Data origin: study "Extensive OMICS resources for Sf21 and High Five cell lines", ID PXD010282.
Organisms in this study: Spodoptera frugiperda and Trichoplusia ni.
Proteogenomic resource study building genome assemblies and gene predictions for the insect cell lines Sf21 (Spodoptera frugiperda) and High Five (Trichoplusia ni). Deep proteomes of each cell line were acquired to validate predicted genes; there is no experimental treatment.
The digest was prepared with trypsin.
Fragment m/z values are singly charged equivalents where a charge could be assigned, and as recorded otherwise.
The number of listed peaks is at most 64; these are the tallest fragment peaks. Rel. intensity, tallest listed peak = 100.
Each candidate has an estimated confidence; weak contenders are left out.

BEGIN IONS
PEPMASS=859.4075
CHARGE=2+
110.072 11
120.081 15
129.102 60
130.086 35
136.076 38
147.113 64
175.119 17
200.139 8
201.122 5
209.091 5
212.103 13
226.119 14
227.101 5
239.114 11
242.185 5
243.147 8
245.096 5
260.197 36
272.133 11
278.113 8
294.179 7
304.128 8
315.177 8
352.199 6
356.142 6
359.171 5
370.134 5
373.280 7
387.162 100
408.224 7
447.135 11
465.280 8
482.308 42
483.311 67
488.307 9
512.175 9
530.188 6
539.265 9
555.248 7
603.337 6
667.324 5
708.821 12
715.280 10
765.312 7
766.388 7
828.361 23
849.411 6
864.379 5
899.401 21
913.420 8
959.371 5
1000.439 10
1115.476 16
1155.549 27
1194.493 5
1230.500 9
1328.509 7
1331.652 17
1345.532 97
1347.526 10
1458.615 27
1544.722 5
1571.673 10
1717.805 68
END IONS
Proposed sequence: RDDPAC[Carbamidomethyl]LATDDDIIK, probability 0.99
Molecular formula: C70H116N20O28S; Intensity explained: 59%; Cleavages seen: 12 of 14; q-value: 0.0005; Observed mass: 1716.800 Da
Assignments:
y1-H2O	129.102
y1-NH3	130.086
y1	147.113
y2-H2O	242.185
y2	260.197
b2	272.133
a3	359.171
b3-NH3	370.134
y3	373.280
b3	387.162
internal TDDD	447.135
y4	488.307
b5	555.248
y5	603.337
b6	715.280
b7	828.361
b8	899.401
b9	1000.439
b10	1115.476
b11	1230.500
b12-NH3	1328.509
y12	1331.652
b12	1345.532
b13	1458.615
precursor	1717.805